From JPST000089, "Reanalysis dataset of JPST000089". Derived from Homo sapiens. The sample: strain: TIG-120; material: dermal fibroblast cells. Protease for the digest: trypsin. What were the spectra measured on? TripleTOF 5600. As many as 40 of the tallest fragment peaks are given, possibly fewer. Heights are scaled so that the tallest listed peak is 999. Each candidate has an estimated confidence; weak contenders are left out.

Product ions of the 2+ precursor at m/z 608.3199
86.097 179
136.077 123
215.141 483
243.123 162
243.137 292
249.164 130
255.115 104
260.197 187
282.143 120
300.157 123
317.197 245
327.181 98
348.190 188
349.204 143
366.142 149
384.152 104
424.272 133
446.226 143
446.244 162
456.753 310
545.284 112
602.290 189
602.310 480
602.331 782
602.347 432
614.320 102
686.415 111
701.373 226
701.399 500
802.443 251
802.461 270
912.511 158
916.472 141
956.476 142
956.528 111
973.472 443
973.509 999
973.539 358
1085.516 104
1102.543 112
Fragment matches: L/I immonium = 86.097, a2 = 215.141, b2 = 243.137, b3-H2O = 282.143, b3 = 300.157, y3 = 317.197, y4 = 446.244, y6 = 602.331, b6 = 614.320, y7 = 701.399, y8 = 802.443, y9 = 916.472, y10-NH3 = 956.476, y10 = 973.509, y11-NH3 = 1085.516, y11 = 1102.543
Shortlist: {"LEGNTVGVEAAR": "99%"}
Formula: C50H86N16O19
Calculated mass: 1214.6255 Da
Matched intensity: 49%
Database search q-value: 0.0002
Protein match: Ran GTPase-activating protein 1 (RANGAP1, P46060)
Residues the ladder does not order: G7-V8, A10-R12